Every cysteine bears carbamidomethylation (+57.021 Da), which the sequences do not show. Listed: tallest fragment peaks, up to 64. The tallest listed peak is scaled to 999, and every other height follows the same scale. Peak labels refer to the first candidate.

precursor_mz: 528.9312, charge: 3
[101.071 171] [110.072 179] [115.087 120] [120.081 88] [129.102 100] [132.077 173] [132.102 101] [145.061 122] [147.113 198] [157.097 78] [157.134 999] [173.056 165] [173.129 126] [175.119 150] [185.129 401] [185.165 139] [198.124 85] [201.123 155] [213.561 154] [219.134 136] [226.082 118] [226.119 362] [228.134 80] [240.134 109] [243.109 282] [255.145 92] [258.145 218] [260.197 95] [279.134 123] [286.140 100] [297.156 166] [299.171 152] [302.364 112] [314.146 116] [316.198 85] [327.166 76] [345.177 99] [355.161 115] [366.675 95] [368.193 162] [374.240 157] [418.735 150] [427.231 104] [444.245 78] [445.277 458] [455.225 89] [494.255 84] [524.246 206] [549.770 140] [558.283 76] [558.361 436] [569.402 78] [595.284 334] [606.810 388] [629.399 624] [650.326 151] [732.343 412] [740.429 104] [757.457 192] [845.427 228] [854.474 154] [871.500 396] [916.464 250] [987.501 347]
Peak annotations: 101.071 = Imm-Q | 110.072 = Imm-H | 145.061 = a(2) | 173.056 = b(2) | 175.119 = y(1) | 258.145 = a(3) | 286.140 = b(3) | 297.156 = internal-PQA | 355.161 = b(4)-H2O | 366.675 = y(6)^2 | 368.193 = internal-PQAA | 494.255 = y(9)^2 | 524.246 = y(4) | 549.770 = y(10)-NH3^2 | 558.283 = y(10)^2 | 595.284 = y(5) | 606.810 = y(11)^2 | 650.326 = y(12)^2 | 732.343 = y(6) | 845.427 = y(7) | 916.464 = y(8) | 987.501 = y(9)
Sequence: N(+0.98)GLSPQAAIHAGYER, confident
Formula: C68H105N21O23; Calculated monoisotopic mass: 1583.7692 Da; Precursor mass error: +1.6 ppm; Backbone bonds with an ion: 11 of 14; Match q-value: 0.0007; Precursor neutral mass: 1583.772 Da; Order not shown by the fragments: N1-G2, G12-E14

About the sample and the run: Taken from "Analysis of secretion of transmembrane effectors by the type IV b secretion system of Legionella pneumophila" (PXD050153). Species: Legionella pneumophila. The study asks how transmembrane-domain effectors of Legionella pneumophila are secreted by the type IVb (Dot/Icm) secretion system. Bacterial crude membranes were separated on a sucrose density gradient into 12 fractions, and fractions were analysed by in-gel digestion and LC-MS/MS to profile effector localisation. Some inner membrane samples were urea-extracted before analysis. Enzyme used for proteolysis: trypsin. Setup: Q Exactive, HCD.